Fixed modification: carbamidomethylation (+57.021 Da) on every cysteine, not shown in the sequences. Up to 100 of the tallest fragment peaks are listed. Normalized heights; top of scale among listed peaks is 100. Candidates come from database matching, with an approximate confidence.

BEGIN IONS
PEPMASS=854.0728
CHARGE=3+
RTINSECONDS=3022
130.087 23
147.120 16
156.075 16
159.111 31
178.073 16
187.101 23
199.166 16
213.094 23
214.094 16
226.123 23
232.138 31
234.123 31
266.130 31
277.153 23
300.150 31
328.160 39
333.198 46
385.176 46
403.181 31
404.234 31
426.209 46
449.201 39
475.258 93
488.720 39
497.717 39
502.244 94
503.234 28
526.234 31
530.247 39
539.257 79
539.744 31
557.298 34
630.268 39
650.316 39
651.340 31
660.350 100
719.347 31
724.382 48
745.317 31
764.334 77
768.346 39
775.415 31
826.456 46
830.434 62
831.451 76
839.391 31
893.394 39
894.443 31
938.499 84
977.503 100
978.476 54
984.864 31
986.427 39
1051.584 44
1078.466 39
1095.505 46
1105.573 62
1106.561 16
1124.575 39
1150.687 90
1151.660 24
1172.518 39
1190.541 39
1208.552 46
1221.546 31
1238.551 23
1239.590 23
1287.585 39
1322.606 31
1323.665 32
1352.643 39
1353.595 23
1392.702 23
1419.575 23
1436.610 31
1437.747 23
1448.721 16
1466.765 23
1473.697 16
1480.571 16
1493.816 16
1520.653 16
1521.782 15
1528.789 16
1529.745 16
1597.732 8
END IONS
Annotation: y2 +WK 333.20 | y3 +A 404.23 | y4 +A 475.26 | y6 +GQ 660.35 | y9 +M[+15.9949]GL 977.50 | y10 +F 1124.58 | y12 +NN 1352.64 | b2 +HQ 266.13 | b3 +H 403.18 | b4 +V 502.24 | b6 +FD 764.33 | b7 +E 893.39 | b8++ +T 497.72 | b9 +T 1095.51 | b10 +L 1208.55 | b11 +N 1322.61 | y1-NH3 130.09 | y13-NH3 1448.72 | b3-H2O 385.18 | b8-H2O++ 488.72 | b9-NH3 1078.47 | b9-NH3++ 539.74 | b10-H2O 1190.54 | int(GQAA) 328.16
Interpretation: HQHVFDETTLNNFM[+15.9949]GLGQAAWK (prob. 99%)
PTMs: oxidation on M14; Calculated mass: 2559.1965 Da; Precursor mass error: +0.0 ppm; Cleavages seen: 15 of 21; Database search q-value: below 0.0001; Measured neutral mass: 2559.197 Da; Order not shown by the fragments: H1-Q2, F5-D6, M14-L16, G17-Q18, W21-K22

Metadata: Protein digestion was performed with trypsin.